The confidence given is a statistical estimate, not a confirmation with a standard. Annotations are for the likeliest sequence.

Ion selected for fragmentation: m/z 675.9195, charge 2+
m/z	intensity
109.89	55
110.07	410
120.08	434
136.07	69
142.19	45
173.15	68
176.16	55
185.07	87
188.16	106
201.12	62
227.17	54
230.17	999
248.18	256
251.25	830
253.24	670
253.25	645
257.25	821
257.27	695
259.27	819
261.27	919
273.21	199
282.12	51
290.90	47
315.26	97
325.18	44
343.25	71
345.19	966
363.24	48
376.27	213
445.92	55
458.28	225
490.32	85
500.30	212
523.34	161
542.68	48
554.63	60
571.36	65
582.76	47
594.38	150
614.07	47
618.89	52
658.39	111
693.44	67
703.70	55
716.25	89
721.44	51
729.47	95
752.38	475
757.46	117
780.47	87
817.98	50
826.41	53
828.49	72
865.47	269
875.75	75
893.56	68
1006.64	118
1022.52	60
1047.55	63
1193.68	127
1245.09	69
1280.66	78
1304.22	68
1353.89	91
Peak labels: 376.27 -> y1 +K(tmt), 523.34 -> y2 +F, 594.38 -> y3 +A, 693.44 -> y4 +V, 780.47 -> y5 +S, 893.56 -> y6 +L, 1006.64 -> y7 +L, 345.19 -> b1 +(tmt)-N(deam), 458.28 -> b2 +L, 571.36 -> b3 +L, 658.39 -> b4 +S, 757.46 -> b5 +V, 828.49 -> b6 +A, 729.47 -> a5, 120.08 -> Imm-F, 230.17 -> whole tag
Top hit: (tmt)-N(deam)LLSVAFK(tmt)
Estimated probability: 99%
Lower-ranked matches: -
Modified residues: a TMT 6/10/11-plex tag on the N-terminus, deamidation on N1 and a TMT 6/10/11-plex tag on K8
Elemental formula: C58[13C]8H109N11[15N]2O16
Theoretical neutral mass: 1349.8324 Da
Precursor error: -5.9 ppm
Measured neutral mass: 1349.824 Da
Residues the ladder does not order: none

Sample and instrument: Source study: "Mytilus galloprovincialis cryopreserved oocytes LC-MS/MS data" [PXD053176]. Organism of origin: Mytilus galloprovincialis. Experimental condition: material: oocytes; multiplexed conditions: seawater control, DMSO 1.5 M, ethylene glycol 1.5 M, each cryoprotectant with flash freezing or monitored slow freezing; fraction: 7. The proteins underwent trypsin digestion. Spectrometer: LTQ Orbitrap Elite.